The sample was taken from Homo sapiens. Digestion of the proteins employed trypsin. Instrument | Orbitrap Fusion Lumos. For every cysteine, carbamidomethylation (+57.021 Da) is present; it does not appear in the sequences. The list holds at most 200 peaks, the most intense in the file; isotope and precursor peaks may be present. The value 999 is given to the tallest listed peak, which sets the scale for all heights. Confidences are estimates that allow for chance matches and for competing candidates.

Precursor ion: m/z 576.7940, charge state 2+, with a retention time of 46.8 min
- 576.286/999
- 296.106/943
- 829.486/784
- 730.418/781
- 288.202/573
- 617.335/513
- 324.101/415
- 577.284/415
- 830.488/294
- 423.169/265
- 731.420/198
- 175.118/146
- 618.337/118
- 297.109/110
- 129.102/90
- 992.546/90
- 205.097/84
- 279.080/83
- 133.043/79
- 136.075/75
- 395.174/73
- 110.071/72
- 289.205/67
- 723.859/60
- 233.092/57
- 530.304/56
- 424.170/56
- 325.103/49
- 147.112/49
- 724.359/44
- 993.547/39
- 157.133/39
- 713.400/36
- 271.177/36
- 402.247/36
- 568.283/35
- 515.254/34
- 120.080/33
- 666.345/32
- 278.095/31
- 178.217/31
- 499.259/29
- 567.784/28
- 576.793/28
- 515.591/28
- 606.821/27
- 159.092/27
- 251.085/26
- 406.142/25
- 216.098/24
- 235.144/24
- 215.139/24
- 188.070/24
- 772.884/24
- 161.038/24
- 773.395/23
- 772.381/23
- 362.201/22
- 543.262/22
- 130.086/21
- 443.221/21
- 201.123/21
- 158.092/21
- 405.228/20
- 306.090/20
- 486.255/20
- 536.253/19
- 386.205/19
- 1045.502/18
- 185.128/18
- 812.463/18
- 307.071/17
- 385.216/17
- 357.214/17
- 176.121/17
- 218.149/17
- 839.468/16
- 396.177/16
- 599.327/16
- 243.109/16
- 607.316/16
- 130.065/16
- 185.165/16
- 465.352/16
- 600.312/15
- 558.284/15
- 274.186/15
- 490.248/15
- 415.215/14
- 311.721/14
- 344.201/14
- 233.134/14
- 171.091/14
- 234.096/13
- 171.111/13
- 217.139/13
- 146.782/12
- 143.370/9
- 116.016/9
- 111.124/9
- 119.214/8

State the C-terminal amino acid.
Arginine, written R.

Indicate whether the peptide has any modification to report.
No, none to report.

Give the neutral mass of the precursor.
In daltons, 1151.573, from (m/z − 1.00728) × 2.

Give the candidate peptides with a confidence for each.
CYVLSQNLR
Est. probability: 0.99

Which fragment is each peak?
y1 (175.118), y2 (288.202), y3 (402.247), y4 (530.304), y5 (617.335), y6 (730.418), y7 (829.486), y8 (992.546), b2 (324.101), b3 (423.169), b4 (536.253), y1-NH3 (158.092), y2-NH3 (271.177), y3-NH3 (385.216), y5-H2O (599.327), y5-NH3 (600.312), y6-NH3 (713.400), y7-NH3 (812.463), b2-H2O (306.090), a1 (133.043), a2 (296.106), a3 (395.174), parent-H2O++ (567.784), parent-NH3++ (568.283), parent++ (576.793), int(LS) (201.123), int(SQ) (216.098), int(QN) (243.109), int(LSQN) (443.221), immonium Y (136.075), y1 13C (176.121), y2 13C (289.205), a2 13C (297.109), b2 13C (325.103), a3 13C (396.177), b3 13C (424.170), y5 13C (618.337), y6 13C (731.420), y7 13C (830.488), y8 13C (993.547)

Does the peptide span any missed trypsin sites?
The peptide contains none.

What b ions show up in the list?
b2, b3 and b4.

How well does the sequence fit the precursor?
Theory gives m/z 576.7951; the error is then -2.0 ppm.

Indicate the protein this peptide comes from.
Integrin alpha-6 (ITGA6, P23229), residues 154 to 162.